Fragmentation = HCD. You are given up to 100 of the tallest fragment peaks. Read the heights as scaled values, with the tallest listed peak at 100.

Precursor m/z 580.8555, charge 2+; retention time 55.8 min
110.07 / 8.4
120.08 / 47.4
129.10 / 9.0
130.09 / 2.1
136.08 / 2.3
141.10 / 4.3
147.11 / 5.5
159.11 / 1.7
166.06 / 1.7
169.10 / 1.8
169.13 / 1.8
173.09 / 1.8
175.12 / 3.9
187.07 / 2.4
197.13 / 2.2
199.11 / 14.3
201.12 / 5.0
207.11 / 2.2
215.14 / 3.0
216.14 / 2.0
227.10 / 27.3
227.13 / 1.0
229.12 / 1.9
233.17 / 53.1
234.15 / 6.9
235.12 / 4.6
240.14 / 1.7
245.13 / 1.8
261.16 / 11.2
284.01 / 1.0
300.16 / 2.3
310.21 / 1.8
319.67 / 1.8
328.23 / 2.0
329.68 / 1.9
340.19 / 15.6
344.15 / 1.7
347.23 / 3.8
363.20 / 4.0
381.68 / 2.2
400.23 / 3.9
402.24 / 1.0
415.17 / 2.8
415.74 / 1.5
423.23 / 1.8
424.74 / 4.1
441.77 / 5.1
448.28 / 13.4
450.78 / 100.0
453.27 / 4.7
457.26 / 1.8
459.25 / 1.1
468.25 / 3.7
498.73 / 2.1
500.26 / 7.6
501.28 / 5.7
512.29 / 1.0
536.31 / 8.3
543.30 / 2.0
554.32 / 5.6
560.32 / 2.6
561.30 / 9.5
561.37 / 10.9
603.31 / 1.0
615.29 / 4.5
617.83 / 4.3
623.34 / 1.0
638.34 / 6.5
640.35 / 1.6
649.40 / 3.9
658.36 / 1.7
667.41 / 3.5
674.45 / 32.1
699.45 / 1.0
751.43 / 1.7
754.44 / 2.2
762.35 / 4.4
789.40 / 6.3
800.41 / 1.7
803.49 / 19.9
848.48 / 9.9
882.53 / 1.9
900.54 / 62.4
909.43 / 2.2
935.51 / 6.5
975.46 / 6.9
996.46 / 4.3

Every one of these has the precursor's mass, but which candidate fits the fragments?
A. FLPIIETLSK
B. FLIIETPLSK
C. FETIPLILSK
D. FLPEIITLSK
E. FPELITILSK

(D)

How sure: 0.99
Fragment annotation:
120.08 imm(F)
129.10 y1-H2O
130.09 y1-NH3
147.11 y1
197.13 IT-H2O internal
199.11 PE-CO internal
201.12 LS internal
215.14 IT internal
216.14 y2-H2O
227.10 PE internal
233.17 a2
234.15 y2
261.16 b2
310.21 IIT-H2O internal
328.23 IIT internal
340.19 LPE internal
347.23 y3
441.77 y8-H2O^2+
448.28 y4
450.78 y8^2+
453.27 LPEI internal
554.32 PEIIT internal
561.37 y5
667.41 PEIITL internal
674.45 y6
803.49 y7
882.53 y8-H2O
900.54 y8